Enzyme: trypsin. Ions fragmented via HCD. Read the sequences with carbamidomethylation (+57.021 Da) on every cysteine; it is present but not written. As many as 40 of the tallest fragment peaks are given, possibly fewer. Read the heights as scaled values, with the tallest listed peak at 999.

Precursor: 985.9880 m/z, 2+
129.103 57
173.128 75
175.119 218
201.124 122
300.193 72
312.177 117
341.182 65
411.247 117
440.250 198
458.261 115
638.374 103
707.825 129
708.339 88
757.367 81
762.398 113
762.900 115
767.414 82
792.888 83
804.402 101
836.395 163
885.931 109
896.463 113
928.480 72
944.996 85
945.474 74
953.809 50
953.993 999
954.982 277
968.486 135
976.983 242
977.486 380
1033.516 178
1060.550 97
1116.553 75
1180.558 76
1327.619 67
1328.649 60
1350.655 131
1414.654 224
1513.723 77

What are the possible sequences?
#1 SLVSAVSFM[Oxidation]HEEAGVVHR 0.99

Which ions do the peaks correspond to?
953.993  precursor-CH4SO++
977.486  precursor-NH3++
976.983  precursor-H2O++
1414.654  y12+
175.119  y1+
440.250  b5-H2O+
1033.516  y9+
836.395  y15++
1350.655  y12-CH4SO+
707.825  y12++
201.124  b2+
312.177  y2+
411.247  y3+
458.261  b5+
896.463  y8+
885.931  y16++
638.374  y6+
804.402  y15-CH4SO++
792.888  y14++
767.414  y7+
757.367  y13++
1513.723  y13+
1180.558  y10+
173.128  a2+
1116.553  y10-CH4SO+
300.193  b3+
1327.619  y11+

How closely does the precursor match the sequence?
Theoretical m/z 985.9913; mass error -3.3 ppm.

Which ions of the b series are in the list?
b2, b3 and b5.

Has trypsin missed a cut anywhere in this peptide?
Missed cleavages: none.